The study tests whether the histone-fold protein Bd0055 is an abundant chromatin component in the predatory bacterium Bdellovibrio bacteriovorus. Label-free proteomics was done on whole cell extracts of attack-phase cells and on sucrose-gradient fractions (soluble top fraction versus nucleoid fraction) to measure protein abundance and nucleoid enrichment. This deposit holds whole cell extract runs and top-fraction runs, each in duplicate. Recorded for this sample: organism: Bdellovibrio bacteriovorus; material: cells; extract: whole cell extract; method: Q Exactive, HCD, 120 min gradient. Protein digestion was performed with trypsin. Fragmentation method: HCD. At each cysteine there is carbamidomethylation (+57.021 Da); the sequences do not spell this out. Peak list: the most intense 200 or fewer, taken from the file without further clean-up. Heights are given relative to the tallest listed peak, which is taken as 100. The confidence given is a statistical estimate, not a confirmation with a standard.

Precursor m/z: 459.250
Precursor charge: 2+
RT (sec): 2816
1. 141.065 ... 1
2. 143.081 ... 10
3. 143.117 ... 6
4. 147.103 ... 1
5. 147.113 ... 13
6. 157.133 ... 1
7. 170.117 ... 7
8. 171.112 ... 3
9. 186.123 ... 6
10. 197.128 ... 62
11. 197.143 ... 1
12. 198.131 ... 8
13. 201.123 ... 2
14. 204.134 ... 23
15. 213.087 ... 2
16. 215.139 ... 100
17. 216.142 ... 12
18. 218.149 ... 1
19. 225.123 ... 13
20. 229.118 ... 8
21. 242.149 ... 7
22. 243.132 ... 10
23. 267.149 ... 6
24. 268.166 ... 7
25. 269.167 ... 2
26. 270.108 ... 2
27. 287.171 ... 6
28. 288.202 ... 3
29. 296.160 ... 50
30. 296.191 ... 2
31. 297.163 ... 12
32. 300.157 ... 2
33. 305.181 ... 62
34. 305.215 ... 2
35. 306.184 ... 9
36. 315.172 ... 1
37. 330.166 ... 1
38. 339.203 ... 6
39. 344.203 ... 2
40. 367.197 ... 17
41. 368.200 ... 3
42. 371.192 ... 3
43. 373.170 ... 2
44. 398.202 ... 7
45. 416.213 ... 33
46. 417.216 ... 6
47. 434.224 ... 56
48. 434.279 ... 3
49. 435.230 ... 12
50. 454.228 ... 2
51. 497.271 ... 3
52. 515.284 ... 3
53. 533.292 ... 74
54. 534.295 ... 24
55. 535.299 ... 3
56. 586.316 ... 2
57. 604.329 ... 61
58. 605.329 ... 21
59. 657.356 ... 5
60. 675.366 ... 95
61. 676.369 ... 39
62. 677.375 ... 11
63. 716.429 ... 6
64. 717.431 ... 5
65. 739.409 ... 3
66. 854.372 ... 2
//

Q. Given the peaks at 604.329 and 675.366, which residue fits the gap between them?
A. The residue matching the gap of 71.037 is alanine (A), residue mass 71.037.

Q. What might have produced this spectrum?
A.
1) EIAAVETGK, almost certain

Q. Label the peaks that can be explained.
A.
  215.14 a2
  675.37 y7
  533.29 y5
  305.18 y3
  604.33 y6
  434.22 y4
  296.16 b3-H2O
  676.37 y7 isotope
  416.21 y4-H2O
  534.30 y5 isotope
  204.13 y2
  605.33 y6 isotope
  367.20 b4-H2O
  225.12 b2-H2O
  147.11 y1
  216.14 a2 isotope
  297.16 b3-H2O isotope
  435.23 y4 isotope
  677.38 y7 2nd isotope
  243.13 b2
  143.08 int AA
  306.18 y3 isotope
  229.12 int VE
  242.15 int AAV
  267.15 y5++
  143.12 int AV-CO
  287.17 y3-H2O
  186.12 y2-H2O
  417.22 y4-H2O isotope
  657.36 y7-H2O
  371.19 int AAVE
  535.30 y5 2nd isotope
  515.28 y5-H2O
  368.20 b4-H2O isotope
  171.11 int AV
  586.32 y6-H2O
  300.16 int AVE
  201.12 int VE-CO
  330.17 int VET

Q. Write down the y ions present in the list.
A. y1, y2, y3, y4, y5, y6 and y7.